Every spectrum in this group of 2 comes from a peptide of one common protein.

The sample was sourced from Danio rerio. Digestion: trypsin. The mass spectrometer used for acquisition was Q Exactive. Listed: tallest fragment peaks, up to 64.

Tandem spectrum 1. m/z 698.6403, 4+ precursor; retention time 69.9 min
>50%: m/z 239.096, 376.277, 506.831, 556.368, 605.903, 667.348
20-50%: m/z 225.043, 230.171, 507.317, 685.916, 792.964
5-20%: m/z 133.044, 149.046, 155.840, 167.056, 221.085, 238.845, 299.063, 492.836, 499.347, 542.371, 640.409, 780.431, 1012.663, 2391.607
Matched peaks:
* 133.044 = immonium C(cam)
* 230.171 = intact tag
* 376.277 = y1
* 506.831 = b5^2+
* 507.317 = y2
* 556.368 = b6^2+
* 605.903 = b7^2+
* 667.348 = y3
* 685.916 = b8^2+
* 780.431 = y4
* 792.964 = b10^2+
* 1012.663 = b5
Match: [TMT6plex]-TK[TMT6plex]PNLVVC[Carbamidomethyl]VDEQGLIC[Carbamidomethyl]MK[TMT6plex] (firm)

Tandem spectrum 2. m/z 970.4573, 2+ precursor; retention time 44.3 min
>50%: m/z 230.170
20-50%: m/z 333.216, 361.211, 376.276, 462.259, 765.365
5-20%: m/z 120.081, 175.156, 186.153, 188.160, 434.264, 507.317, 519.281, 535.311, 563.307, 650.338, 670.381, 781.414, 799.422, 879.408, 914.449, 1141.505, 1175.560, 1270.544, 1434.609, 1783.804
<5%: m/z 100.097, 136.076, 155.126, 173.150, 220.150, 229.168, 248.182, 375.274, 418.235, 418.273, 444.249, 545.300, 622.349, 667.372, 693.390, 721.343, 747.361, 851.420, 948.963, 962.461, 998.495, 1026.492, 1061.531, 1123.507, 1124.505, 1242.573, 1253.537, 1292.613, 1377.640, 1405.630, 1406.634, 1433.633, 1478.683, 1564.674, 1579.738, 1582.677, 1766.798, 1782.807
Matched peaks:
* 120.081 = immonium F
* 136.076 = immonium Y
* 230.170 = intact tag
* 333.216 = a1
* 361.211 = b1
* 376.276 = y1
* 434.264 = a2
* 444.249 = b2-H2O
* 462.259 = b2
* 507.317 = y2
* 535.311 = a3
* 545.300 = b3-H2O
* 563.307 = b3
* 622.349 = a4
* 650.338 = b4
* 670.381 = y3
* 747.361 = b5-H2O
* 765.365 = b5
* 781.414 = y4-H2O
* 799.422 = y4
* 851.420 = a6
* 879.408 = b6
* 914.449 = y5
* 1141.505 = b8
* 1175.560 = y7
* 1270.544 = b9
* 1478.683 = y10
Match: [TMT6plex]-MTTSDNFDEYMK[TMT6plex] (firm)

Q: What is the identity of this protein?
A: Fatty acid binding protein 11a (fabp4a, Q66I80).

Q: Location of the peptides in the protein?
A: MTTSDNFDEYMK (11-22), TKPNLVVCVDEQGLICMK (37-54).

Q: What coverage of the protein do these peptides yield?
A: Of 134 residues, they cover 30 (22%).